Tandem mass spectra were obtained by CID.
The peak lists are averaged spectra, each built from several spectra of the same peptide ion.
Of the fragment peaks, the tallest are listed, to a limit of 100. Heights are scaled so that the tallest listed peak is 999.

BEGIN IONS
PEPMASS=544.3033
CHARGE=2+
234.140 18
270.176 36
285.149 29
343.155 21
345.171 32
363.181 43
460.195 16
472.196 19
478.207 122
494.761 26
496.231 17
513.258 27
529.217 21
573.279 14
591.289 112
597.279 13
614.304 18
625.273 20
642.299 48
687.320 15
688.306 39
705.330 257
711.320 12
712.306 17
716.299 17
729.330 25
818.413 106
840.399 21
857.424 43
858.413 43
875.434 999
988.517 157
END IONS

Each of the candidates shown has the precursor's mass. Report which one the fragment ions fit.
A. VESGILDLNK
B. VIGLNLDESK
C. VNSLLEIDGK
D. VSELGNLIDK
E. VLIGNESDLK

B, sequence VIGLNLDESK. Matches among the b and y ions: 2 for A, 10 for B, 2 for C, 2 for D and 5 for E.

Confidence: almost certain
Fragment ions:
234.140 y2
270.176 b3
285.149 int GLN
343.155 int NLD
345.171 y3-18
363.181 y3
460.195 y4-18
472.196 int NLDE
478.207 y4
494.761 y9^2+
573.279 y5-18
591.289 y5
687.320 y6-18
688.306 y6-17
705.330 y6
818.413 y7
857.424 y8-18
858.413 y8-17
875.434 y8
988.517 y9